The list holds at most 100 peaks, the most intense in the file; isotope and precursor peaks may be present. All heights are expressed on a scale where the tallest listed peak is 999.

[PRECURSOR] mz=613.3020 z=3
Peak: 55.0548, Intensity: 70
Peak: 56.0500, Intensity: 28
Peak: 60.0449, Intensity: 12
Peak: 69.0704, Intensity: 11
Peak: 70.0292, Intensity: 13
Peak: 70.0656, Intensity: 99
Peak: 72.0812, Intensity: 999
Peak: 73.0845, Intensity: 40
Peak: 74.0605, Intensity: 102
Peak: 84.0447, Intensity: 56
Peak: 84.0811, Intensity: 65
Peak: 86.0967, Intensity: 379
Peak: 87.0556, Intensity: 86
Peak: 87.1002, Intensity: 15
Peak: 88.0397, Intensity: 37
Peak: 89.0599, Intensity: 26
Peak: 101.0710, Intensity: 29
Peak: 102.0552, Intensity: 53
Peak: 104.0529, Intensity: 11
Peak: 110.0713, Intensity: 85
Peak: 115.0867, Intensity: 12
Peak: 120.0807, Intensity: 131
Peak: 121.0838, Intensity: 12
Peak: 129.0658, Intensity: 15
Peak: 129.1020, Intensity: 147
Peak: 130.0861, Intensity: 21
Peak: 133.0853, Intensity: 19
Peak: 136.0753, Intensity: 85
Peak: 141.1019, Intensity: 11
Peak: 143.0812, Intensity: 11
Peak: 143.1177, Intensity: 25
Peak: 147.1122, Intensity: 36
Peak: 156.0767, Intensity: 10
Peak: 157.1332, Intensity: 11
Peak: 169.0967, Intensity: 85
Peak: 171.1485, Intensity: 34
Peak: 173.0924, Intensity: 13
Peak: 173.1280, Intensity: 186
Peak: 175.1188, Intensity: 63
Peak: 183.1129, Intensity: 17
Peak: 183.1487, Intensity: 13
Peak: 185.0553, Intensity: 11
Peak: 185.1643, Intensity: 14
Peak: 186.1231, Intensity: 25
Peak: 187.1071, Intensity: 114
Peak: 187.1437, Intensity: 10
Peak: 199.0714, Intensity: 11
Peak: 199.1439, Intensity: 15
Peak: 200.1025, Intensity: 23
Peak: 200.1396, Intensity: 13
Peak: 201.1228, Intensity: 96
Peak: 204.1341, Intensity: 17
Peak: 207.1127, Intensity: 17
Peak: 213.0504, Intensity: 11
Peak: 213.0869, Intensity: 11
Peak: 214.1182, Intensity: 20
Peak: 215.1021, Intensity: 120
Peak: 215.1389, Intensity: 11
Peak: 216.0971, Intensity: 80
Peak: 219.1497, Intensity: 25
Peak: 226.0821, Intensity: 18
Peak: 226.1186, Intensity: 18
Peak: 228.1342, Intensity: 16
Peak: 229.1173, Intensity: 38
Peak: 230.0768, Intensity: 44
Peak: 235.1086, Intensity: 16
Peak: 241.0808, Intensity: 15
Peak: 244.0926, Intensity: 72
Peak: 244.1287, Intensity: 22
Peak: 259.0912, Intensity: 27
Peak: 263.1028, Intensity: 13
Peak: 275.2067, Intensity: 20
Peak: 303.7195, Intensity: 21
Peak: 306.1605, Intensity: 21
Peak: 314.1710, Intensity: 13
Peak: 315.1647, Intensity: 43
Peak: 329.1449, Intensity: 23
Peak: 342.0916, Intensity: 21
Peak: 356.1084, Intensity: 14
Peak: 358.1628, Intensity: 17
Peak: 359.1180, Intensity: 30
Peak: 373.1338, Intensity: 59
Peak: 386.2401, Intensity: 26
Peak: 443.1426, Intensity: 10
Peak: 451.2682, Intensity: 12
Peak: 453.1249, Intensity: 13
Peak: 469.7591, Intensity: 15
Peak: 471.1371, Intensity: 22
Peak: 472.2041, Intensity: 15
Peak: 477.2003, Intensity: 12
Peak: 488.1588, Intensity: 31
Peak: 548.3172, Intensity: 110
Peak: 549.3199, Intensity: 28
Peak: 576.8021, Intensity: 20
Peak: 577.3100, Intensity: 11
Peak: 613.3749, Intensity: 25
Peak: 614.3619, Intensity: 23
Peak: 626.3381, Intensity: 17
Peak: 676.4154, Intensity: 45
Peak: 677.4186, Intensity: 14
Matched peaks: 72.0812 (imm V); 86.0967 (imm L/I); 120.0807 (imm F); 215.1021 (b2); 187.1071 (a2); 548.3172 (y4); 70.0656 (imm P); 201.1228 (int. EV-CO); 87.0556 (imm N); 136.0753 (imm Y); 216.0971 (int. NE-CO); 244.0926 (int. NE); 84.0811 (imm K-NH3); 175.1188 (y1); 373.1338 (int. NEE); 84.0447 (imm E-H2O); 102.0552 (imm E); 676.4154 (y5); 230.0768 (int. DN); 73.0845 (imm V+i); 229.1173 (int. EV); 88.0397 (imm D); 171.1485 (int. VV-CO); 488.1588 (int. DNEE); 359.1180 (int. DNE); 549.3199 (y4+i); 259.0912 (int. EE); 329.1449 (b3); 244.1287 (int. DK); 576.8021 (y9(2+)); 226.0821 (int. NE-H2O); 626.3381 (y10(2+)); 358.1628 (int. EEV); 235.1086 (int. DF-CO); 199.1439 (int. VV); 472.2041 (int. NEEV); 241.0808 (int. EE-H2O); 469.7591 (y7(2+)); 87.1002 (imm L/I+i); 677.4186 (y5+i); 314.1710 (int. VVD); 263.1028 (int. DF); 477.2003 (int. VDFD); 121.0838 (imm F+i); 451.2682 (y3)
Sequences that fit:
#1 VDNEEVVDFDKPLYR [fair]

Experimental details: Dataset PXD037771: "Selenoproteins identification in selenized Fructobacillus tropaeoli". This sample is of Fructobacillus tropaeoli origin. Sample details: strain: CRL 2034; material: cell-free extract; medium: MRSf; time: 24 h growth; extract: size-exclusion chromatography selenium peak fraction, trypsin digest. Proteolysis was carried out with trypsin. Acquisition details: instrument Q Exactive HF, fragmentation HCD.